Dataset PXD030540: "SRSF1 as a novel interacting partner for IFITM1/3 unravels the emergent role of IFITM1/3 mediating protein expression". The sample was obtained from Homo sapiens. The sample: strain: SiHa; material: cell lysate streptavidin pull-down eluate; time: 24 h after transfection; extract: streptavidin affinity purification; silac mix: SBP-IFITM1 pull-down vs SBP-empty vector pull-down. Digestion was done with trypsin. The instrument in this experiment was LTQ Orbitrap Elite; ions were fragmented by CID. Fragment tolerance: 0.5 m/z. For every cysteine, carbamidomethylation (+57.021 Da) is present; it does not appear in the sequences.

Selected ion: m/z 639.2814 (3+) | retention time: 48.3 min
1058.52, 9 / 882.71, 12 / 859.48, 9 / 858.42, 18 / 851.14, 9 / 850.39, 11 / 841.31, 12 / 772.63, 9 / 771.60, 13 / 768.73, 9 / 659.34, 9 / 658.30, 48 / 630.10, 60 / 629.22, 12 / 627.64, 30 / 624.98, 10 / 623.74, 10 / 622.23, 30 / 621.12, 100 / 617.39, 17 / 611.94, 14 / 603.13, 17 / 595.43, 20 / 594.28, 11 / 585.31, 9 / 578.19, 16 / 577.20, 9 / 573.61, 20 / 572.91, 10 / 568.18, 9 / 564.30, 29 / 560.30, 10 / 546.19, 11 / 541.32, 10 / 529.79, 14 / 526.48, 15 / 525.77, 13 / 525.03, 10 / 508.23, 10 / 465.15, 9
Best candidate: DTFEHDPSESIDEFNK[+6.0201]
Confidence: 85%
Could also be: none of these (15%)
Modified residues: a heavy SILAC label on K16
Formula: C76[13C]6H116N20O33
Error: +0.5 ppm
Bond coverage: 5 of 15
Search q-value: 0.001
Protein: Bcl-2-associated transcription factor 1 (BCLAF1, Q9NYF8)
Taxon: Homo sapiens
Neutral mass: 1914.822 Da
Order taken from the database: D1-T2, F3-E9, D12-N15
Fragment annotation:
ion	m/z
b8^2+ or a4	465.15
b9^2+	529.79
b10^2+	573.61
b11-18^2+	621.12
b11^2+ or b5	630.10
y5	658.30
y5 13C	659.34
y14^2+	850.39
y7	858.42
y7 13C	859.48
b15^2+	882.71
b9	1058.52